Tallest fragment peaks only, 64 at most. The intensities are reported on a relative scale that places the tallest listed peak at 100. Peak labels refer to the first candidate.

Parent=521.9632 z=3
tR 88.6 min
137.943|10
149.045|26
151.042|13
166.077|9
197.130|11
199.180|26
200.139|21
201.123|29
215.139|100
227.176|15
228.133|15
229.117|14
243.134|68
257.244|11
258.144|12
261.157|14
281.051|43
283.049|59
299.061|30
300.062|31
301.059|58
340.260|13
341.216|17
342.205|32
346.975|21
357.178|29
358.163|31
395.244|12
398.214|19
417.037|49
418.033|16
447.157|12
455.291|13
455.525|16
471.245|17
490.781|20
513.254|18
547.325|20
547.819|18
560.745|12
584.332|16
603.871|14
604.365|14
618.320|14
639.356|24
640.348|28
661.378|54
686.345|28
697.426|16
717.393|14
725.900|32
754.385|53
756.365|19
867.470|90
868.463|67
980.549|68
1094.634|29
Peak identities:
- 261.157: y2 +NK
- 398.214: y3 +H
- 639.356: y5 +LQ
- 754.385: y6 +D
- 867.470: y7 +L
- 980.549: y8 +L
- 490.781: y8 2+
- 547.325: y9 2+ +L
- 603.871: y10 2+ +L
- 661.378: y11 2+ +N[Deamidated]
- 725.900: y12 2+ +E
- 243.134: b2 +LE
- 358.163: b3 +N[Deamidated]
- 471.245: b4 +L
- 584.332: b5 +L
- 697.426: b6 +L
- 717.393: y12-NH3 2+
- 215.139: a2
- 199.180: internal-LL-CO
- 201.123: internal-N[Deamidated]L-CO
- 227.176: internal-LL
- 229.117: internal-N[Deamidated]L
- 340.260: internal-LLL
- 342.205: internal-N[Deamidated]LL
- 357.178: internal-DLQ
- 455.291: internal-N[Deamidated]LLL
Plausible peptides:
1. LEN[Deamidated]LLLLDLQHNK | confident, 98%
Elemental formula: C70H118N18O22
Calculated monoisotopic mass: 1562.8668 Da
Error: +0.6 ppm
Intensity explained: 53%
Bonds covered: 10 of 12
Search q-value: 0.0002
Protein: Proline and arginine rich end leucine rich repeat protein (PRELP, A0A8D0N186)
Location: 236-248
Taxon: Sus scrofa
Order not fixed by the main ion series: L9-Q10, N12-K13

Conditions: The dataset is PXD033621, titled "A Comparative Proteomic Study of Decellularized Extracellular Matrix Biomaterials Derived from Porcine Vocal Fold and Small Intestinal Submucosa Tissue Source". The sample material stems from Sus scrofa. Protease for the digest: trypsin. The measurements were made on Orbitrap Fusion.